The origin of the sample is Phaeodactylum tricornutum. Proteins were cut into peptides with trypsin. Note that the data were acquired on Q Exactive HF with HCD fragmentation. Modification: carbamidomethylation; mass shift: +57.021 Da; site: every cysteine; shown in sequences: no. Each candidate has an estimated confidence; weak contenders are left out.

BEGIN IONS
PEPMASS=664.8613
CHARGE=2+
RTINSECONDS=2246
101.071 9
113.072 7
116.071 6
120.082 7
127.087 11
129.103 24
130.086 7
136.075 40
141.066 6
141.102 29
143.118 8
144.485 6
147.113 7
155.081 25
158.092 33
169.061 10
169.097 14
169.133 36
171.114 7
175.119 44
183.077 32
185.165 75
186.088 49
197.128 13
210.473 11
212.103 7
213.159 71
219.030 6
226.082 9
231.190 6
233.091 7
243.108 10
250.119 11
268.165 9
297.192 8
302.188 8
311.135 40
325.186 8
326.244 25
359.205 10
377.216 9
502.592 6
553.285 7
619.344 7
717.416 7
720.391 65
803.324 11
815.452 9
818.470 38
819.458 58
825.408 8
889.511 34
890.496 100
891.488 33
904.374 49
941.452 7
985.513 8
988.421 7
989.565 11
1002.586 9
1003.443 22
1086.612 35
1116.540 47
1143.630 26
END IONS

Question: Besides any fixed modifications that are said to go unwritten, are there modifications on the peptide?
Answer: Negative.

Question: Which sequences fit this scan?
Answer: NAGPVAVTIETTR
Conf.: high

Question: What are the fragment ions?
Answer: a2 158.092 | b2-17 169.061 | y1 175.119 | b2 186.088 | b3-17 226.082 | b3 243.108 | int. PVA 268.165 | int. AGPV 325.186 | y3-18 359.205 | y3 377.216 | y5 619.344 | y6 720.391 | y7 819.458 | y8 890.496 | y9 989.565 | y10 1086.612 | y11 1143.630

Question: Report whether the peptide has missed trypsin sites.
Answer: The peptide contains none.

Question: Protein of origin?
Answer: Uncharacterized protein (PHATRDRAFT_50236, B7GDE6), residues 31 to 43.